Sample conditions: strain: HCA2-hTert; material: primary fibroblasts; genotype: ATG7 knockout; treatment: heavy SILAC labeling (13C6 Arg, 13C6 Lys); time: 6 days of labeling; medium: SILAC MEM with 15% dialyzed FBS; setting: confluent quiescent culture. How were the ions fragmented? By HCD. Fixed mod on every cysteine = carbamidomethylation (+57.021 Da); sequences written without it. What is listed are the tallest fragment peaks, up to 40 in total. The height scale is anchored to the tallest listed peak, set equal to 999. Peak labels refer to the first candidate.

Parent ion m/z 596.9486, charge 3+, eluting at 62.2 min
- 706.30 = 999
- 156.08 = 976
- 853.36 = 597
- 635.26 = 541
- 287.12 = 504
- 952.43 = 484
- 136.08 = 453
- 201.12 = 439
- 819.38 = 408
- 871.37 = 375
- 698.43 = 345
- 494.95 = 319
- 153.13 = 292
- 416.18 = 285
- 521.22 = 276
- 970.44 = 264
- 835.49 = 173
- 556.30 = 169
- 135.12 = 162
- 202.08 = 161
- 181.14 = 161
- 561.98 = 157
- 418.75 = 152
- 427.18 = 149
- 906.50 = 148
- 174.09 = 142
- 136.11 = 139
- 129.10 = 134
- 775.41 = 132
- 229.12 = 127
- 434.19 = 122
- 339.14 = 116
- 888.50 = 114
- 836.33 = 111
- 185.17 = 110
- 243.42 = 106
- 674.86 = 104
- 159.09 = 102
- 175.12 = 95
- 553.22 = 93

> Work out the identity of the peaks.
156.08: y1 | 174.09: a2 | 201.12: int. TV | 202.08: b2 | 287.12: y2 | 416.18: y3-H2O | 427.18: b8-H2O++ | 434.19: y3 | 521.22: y4 | 635.26: y5 | 706.30: y6 | 819.38: y7 | 853.36: b8-H2O | 871.37: b8 | 952.43: b9-H2O | 970.44: b9

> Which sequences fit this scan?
{"NSVCHTATVIANSFMH": "very high, 99%"}

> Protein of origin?
26S proteasome non-ATPase regulatory subunit 1 (PSMD1, Q99460), residues 362 to 377.

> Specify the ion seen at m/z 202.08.
The signal at m/z 202.08 corresponds to b2, namely the first 2 residues (NS), charge 1+.

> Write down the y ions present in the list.
y1, y2, y3, y4, y5, y6 and y7.

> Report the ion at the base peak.
m/z 706.30 is identified as y6, representing the last 6 residues (ANSFMH), charge 1+.